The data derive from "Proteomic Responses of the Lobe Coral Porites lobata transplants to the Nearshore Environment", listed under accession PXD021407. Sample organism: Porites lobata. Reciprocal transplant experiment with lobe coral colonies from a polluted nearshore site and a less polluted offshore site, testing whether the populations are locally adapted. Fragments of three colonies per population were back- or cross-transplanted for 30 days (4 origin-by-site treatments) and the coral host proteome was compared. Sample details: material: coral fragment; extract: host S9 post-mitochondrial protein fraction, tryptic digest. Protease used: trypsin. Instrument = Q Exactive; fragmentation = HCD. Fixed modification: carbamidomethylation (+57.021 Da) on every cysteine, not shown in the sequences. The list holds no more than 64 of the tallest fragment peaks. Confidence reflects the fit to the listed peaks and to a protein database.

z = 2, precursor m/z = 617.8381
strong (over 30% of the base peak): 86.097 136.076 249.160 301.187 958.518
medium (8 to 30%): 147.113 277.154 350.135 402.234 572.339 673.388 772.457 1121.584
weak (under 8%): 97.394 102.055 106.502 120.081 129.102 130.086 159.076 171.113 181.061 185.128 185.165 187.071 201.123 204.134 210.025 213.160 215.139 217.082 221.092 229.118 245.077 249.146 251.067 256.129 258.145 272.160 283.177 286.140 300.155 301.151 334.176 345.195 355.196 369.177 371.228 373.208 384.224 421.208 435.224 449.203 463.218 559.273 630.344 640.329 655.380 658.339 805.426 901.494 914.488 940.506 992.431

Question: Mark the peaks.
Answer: y1+ +K 147.11; y2+ +G 204.13; y3+ +P 301.19; y4+ +T 402.23; y6+ +GL 572.34; y7+ +T 673.39; y8+ +V 772.46; y9+ +E 901.49; y10+ +G 958.52; y11+ +Y 1121.58; b2+ +IY 277.15; b3+ +G 334.18; b4+ +E 463.22; y1-H2O+ 129.10; y1-NH3+ 130.09; y3-H2O+ 283.18; y4-H2O+ 384.22; y7-H2O+ 655.38; y10-H2O+ 940.51; a2+ 249.16; a4+ 435.22; internal TG 159.08; internal GL 171.11; internal GE 187.07; internal VT 201.12; internal LT 215.14; internal YG 221.09; internal EV 229.12; internal TPG 256.13; internal VTG 258.15; internal TGL 272.16; internal GEV 286.14; internal YGE 350.14; internal VTGL 371.23; internal TGLT 373.21; internal YGEV 449.20; imm. L/I 86.10; imm. E 102.06; imm. Y 136.08

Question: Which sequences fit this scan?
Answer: IYGEVTGLTPGK [99%]

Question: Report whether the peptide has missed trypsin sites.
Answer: Zero.

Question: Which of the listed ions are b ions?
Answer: b2, b3 and b4.

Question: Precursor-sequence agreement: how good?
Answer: The calculated value is m/z 617.8375, and the resulting error is +0.9 ppm.